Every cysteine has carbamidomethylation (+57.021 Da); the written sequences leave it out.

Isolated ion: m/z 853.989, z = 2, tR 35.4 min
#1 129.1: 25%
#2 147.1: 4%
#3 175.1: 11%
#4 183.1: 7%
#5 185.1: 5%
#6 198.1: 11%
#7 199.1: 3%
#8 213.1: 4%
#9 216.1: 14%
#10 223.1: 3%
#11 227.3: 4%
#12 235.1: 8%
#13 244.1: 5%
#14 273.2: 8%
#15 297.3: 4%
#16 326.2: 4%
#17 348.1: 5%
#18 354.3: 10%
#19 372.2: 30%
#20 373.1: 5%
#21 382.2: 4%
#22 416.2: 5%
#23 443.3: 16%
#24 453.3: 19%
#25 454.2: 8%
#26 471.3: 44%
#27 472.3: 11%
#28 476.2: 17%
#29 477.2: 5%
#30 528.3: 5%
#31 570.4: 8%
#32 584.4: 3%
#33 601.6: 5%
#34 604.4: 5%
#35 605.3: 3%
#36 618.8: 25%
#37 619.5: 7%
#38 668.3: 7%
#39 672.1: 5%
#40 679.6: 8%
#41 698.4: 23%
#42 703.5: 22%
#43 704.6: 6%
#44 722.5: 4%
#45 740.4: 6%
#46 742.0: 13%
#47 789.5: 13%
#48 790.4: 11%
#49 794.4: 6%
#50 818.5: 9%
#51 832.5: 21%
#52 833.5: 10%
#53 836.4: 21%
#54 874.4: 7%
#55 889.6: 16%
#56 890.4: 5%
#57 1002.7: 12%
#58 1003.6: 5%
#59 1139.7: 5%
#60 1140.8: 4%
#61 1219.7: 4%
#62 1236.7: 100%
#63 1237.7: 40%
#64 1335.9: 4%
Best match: VGSKVPHLADVKPFGR
Reliability: 0.99
Molecular formula: C78H127N23O20 | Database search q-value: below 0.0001 | Measured neutral mass: 1705.963 Da
Peak identities:
| m/z | ion |
|---|---|
| 1236.7 | y11 |
| 471.3 | b5 |
| 1237.7 | y11 M+1 |
| 372.2 | b4 |
| 618.8 | y11 2+ |
| 129.1 | a2 |
| 703.5 | y6 |
| 453.3 | b5-H2O |
| 476.2 | y4 |
| 889.6 | y8 or b9 |
| 443.3 | a5 |
| 216.1 | a3 |
| 1002.7 | y9 |
| 472.3 | b5 M+1 |
| 175.1 | y1 |
| 354.3 | b4-H2O |
| 818.5 | y7 or b8 |
| 570.4 | y10 2+ |
| 704.6 | y6 M+1 |
| 604.4 | y5 |
| 1139.7 | y10 |
| 373.1 | b4 M+1 |
| 244.1 | b3 |
| 477.2 | y4 M+1 |
| 1003.6 | y9 M+1 |
| 1335.9 | y12 |
| 1140.8 | y10 M+1 |
| 1219.7 | y11-NH3 |

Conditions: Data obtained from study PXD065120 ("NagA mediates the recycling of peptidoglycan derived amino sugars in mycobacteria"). This one is from Mycolicibacterium smegmatis. Sample details: material: whole cells; medium: Middlebrook 7H9; time: mid-exponential phase (OD600 0.8); genotype: nagA deletion mutant. Digestion enzyme: trypsin. The peptides were measured on Orbitrap Fusion. Fragments were measured at unit resolution, so match them within 0.5 m/z.